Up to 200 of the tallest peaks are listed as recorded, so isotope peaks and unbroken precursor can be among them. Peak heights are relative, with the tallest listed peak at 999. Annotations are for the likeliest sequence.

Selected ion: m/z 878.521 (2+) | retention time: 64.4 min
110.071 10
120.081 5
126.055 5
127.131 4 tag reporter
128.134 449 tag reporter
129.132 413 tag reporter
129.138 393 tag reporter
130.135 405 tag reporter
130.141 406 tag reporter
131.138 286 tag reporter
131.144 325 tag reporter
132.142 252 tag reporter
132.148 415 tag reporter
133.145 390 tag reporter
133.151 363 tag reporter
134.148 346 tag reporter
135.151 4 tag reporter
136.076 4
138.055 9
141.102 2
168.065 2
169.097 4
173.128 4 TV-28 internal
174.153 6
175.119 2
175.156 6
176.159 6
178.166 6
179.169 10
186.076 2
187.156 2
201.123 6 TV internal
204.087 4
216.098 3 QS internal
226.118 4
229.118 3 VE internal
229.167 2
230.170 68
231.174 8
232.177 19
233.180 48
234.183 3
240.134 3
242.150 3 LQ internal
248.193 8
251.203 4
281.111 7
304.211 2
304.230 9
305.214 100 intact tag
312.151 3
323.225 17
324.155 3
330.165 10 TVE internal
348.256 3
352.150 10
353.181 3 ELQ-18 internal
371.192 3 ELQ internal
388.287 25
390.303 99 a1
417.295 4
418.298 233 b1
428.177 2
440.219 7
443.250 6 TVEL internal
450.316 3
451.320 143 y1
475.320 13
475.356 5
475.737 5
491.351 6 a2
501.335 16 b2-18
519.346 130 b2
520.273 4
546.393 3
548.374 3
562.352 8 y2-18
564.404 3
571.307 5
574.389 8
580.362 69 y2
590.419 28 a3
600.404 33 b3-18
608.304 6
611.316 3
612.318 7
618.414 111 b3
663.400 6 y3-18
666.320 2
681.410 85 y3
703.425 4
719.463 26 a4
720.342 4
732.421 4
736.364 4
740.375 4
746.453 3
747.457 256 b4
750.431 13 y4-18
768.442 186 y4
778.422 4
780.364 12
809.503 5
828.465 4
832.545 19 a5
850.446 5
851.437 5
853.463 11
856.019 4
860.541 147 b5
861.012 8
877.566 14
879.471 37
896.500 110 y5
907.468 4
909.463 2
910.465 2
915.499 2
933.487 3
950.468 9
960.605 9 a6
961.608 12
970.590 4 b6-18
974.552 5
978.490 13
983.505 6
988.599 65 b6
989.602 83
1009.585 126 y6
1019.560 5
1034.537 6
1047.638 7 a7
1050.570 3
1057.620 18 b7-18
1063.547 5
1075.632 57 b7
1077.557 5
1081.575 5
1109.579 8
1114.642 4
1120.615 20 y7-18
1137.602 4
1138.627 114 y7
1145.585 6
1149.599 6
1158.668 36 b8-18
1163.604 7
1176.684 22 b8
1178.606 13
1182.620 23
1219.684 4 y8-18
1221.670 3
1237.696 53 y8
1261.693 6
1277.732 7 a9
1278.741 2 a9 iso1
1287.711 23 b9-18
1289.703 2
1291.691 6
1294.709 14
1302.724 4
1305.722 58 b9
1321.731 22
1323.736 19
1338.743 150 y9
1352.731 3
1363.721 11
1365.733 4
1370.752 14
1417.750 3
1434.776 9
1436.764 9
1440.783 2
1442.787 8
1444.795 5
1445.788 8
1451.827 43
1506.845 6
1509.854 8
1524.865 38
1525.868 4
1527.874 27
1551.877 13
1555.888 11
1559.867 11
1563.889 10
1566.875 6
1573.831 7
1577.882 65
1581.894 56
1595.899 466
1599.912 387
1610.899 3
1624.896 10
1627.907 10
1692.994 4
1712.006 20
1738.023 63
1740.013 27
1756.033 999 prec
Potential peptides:
  (+304.21)-ITVELQSTEK(+304.21) [0.99]
Chemical formula: C65[13C]14H136N14[15N]4O25; Bonds covered: 9 of 9; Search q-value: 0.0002; Protein: inositol-1,4-bisphosphate 1-phosphatase (Inpp1, A0ABK0LV86); Species: Rattus norvegicus; Residues the ladder does not order: none

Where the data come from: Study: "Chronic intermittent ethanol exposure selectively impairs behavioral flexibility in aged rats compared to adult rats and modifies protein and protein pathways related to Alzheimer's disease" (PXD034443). Sample species: Rattus norvegicus. Experimental condition: material: hippocampus; time: aged (70 weeks old at start); tmt mix: ethanol gavage and water gavage rats; fraction: 4. The digest was prepared with trypsin. What were the spectra measured on? Q Exactive HF.